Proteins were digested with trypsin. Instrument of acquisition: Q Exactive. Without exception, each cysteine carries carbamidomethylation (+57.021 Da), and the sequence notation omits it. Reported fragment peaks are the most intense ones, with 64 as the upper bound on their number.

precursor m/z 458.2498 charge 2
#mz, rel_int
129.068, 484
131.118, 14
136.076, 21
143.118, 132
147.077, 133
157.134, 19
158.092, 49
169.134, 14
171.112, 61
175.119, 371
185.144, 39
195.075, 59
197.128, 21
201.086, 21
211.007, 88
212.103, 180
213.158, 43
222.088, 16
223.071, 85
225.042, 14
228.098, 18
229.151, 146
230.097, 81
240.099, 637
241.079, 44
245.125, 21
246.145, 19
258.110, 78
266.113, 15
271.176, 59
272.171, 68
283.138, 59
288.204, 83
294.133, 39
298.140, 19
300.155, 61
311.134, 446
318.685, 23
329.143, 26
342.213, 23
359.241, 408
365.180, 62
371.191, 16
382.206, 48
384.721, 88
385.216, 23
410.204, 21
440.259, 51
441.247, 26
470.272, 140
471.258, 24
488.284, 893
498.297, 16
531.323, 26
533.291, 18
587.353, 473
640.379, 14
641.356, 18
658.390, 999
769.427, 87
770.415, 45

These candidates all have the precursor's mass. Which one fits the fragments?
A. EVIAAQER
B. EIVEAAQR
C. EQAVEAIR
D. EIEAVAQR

Option: C; peptide: EQAVEAIR. Looking at matched b and y ions, we get 1 for A, 1 for B, 8 for C and 1 for D.

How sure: 99%
Explained peaks: 175.119 y1+; 288.204 y2+; 359.241 y3+; 488.284 y4+; 587.353 y5+; 658.390 y6+; 258.110 b2+; 329.143 b3+; 158.092 y1-NH3+; 271.176 y2-NH3+; 342.213 y3-NH3+; 470.272 y4-H2O+; 471.258 y4-NH3+; 640.379 y6-H2O+; 769.427 y7-NH3+; 384.721 y7-H2O++; 385.216 y7-NH3++; 240.099 b2-H2O+; 241.079 b2-NH3+; 311.134 b3-H2O+; 410.204 b4-H2O+; 143.118 internal AV-CO; 171.112 internal AV; 201.086 internal EA; 300.155 internal AVE; 371.191 internal AVEA